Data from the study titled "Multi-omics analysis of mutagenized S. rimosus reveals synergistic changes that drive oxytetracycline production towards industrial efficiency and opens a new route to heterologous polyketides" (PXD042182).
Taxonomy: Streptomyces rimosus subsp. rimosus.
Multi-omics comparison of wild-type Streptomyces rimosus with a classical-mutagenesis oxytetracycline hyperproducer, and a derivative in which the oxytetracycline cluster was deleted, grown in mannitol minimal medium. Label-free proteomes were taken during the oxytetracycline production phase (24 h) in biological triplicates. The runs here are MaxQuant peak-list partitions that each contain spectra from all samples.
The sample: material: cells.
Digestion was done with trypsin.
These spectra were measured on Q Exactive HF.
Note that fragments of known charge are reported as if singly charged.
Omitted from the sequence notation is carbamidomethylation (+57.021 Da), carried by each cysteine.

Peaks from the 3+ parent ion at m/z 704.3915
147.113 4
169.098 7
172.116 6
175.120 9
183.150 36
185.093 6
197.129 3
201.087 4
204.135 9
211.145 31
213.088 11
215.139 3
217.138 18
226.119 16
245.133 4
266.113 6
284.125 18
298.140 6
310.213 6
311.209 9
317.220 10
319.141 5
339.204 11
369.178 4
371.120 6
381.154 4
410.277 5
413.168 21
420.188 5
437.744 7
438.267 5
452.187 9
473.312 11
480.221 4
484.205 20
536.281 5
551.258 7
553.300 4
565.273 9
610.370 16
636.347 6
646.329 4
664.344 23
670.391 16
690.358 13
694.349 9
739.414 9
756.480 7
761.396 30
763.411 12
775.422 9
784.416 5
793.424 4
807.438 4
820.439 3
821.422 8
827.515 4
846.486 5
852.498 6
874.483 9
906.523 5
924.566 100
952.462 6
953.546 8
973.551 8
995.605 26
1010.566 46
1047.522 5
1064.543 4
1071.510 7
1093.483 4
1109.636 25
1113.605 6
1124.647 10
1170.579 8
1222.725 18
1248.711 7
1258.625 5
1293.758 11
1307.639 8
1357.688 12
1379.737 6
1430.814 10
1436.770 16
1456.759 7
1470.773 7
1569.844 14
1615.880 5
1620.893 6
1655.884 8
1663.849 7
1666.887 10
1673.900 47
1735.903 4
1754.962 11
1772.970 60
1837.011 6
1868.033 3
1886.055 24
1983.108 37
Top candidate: GAPLVGADHALVGTLEHGVLGK
Certainty: very strong, 99%
PTMs: none; Chemical formula: C94H155N27O28; Intensity explained: 36%; Cleavages seen: 17 of 21; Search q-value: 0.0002; From protein: Glycogen branching enzyme (SRIMR7_29830, A0ABY3Z8A4); Species: Streptomyces rimosus
Fragment ions:
mz,ion
1772.970,y18
1673.900,y17
1010.566,y10
1983.108,y20
1109.636,y11
1886.055,y19
1222.725,y12
226.119,b3
610.370,y6
1754.962,y18-H2O
473.312,y5
1293.758,y13
339.204,b4
1430.814,y14
317.220,y3
204.135,y2
739.414,y7
311.209,a4
953.546,y9
1655.884,y17-H2O
310.213,internal PLV
852.498,y8
553.300,internal PLVGAD
147.113,y1
381.154,internal GADH
1868.033,y19-H2O